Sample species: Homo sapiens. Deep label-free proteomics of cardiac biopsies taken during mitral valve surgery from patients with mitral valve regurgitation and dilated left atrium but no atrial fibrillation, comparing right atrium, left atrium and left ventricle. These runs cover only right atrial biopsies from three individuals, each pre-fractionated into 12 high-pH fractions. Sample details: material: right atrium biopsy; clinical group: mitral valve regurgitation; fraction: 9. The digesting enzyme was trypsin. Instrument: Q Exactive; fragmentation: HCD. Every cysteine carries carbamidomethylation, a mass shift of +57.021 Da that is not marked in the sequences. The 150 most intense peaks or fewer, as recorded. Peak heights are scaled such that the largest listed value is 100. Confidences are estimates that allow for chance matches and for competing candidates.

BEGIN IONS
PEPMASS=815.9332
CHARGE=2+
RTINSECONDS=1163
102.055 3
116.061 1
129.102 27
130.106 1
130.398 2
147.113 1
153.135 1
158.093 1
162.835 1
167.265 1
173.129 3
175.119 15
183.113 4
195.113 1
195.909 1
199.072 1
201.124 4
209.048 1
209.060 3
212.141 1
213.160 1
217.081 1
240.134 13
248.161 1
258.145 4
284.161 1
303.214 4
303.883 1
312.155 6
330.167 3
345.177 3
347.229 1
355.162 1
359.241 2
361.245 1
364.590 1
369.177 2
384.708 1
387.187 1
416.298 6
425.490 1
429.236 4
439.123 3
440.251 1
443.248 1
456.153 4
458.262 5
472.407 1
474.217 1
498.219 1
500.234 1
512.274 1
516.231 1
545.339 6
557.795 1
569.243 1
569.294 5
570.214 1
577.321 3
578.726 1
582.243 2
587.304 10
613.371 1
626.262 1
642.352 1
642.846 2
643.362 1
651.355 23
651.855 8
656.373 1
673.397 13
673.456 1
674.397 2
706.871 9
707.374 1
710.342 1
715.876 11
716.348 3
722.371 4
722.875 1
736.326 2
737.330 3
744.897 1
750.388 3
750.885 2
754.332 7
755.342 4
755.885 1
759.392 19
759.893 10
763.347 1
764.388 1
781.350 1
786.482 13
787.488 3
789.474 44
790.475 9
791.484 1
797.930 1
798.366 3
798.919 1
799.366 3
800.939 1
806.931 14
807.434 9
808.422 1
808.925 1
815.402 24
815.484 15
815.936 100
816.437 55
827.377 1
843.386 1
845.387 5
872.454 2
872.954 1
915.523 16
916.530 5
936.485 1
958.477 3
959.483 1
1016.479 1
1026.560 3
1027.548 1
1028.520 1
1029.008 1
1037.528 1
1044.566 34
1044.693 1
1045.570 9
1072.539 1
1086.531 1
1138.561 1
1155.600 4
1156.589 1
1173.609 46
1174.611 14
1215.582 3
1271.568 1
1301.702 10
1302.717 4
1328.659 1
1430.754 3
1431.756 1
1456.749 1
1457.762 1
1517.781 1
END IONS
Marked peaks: y1 (175.119), y2 (303.214), y3 (416.298), y4 (545.339), y5 (673.397), y6 (786.482), y7 (915.523), y8 (1044.566), y9 (1173.609), y10 (1301.702), y10++ (651.355), y11 (1430.754), y11++ (715.876), y12 (1517.781), y12++ (759.392), b2 (201.124), b3 (330.167), b4 (458.262), b5 (587.304), b6 (716.348), b7 (845.387), b8 (958.477), b9 (1086.531), b10 (1215.582), b11 (1328.659), b12 (1456.749), y1-NH3 (158.093), y5-NH3 (656.373), y8-H2O (1026.560), y8-NH3 (1027.548), y9-H2O (1155.600), y9-NH3 (1156.589), y10-H2O++ (642.352), y10-NH3++ (642.846), y11-H2O++ (706.871), y12-H2O++ (750.388), b2-H2O (183.113), b3-H2O (312.155), b4-H2O (440.251), b5-H2O (569.294), b7-H2O (827.377), a2 (173.129), parent-H2O++ (806.931), parent++ (815.936), internal-SE-H2O (199.072), internal-SE (217.081), internal-EK-H2O (240.134), internal-EK (258.145), internal-SEK (345.177), internal-EKE-H2O (369.177), internal-EKE (387.187), internal-SEKE (474.217), internal-EEIQ (500.234), internal-EKEE (516.231), immonium E (102.055), y10++ M+1 (651.855), y5 M+1 (674.397), y11-H2O++ M+1 (707.374), y12-H2O++ M+1 (750.885), y12++ M+1 (759.893), y6 M+1 (787.488), parent-H2O++ M+1 (807.434), parent++ M+1 (816.437), y7 M+1 (916.530), b8 M+1 (959.483), y8 M+1 (1045.570), y9 M+1 (1174.611), y11 M+1 (1431.756), b12 M+1 (1457.762)
Putative peptide: LSEKEEEIQELKR (almost certain, 99%)
Mods: none | Formula: C69H119N19O26 | Calculated monoisotopic mass: 1629.8574 Da | Mass error: -3.4 ppm | Bond coverage: 12 of 12 | Protein match: cGMP-dependent protein kinase 1 (PRKG1, Q13976) | Residues: 26-38 | Protein's organism: Homo sapiens | Precursor neutral mass: 1629.852 Da | Order not shown by the fragments: none